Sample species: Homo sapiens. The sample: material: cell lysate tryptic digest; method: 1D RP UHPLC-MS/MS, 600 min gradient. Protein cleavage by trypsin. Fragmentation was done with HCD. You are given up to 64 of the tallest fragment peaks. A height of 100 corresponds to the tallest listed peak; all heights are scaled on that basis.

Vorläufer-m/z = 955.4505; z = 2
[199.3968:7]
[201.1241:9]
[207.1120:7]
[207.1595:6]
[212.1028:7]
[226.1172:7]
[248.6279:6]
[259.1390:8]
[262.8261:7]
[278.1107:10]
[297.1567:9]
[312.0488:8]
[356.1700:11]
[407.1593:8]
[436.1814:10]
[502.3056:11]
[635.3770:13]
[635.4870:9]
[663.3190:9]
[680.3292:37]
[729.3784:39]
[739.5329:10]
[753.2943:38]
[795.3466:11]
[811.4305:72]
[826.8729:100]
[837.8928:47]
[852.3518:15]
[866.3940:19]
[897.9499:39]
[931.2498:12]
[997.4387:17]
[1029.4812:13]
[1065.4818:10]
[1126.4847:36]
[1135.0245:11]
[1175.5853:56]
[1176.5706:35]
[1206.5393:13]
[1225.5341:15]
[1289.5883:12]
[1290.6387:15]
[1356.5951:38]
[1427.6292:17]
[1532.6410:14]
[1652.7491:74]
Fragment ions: 680.3292: y6 | 866.3940: y8 | 997.4387: y9 | 1126.4847: y10 | 1225.5341: y11 | 1356.5951: y12 | 1427.6292: y13 | 1652.7491: y16 | 826.8729: y16++ | 663.3190: y6-NH3 | 226.1172: int(PGA) | 297.1567: int(PGAA)
Proposed sequence: (ac)-SKPGAAMVEMADGYAVDR
Match confidence: 90%
Modified residues: acetylation on the N-terminus; Calculated monoisotopic mass: 1908.8710 Da; Precursor mass error: +8.1 ppm; Cleavages seen: 8 of 17; Protein: Heterogeneous nuclear ribonucleoprotein L (HNRNPL, P14866); Position in protein: 417-434; Species: Homo sapiens; Precursor neutral mass: 1908.886 Da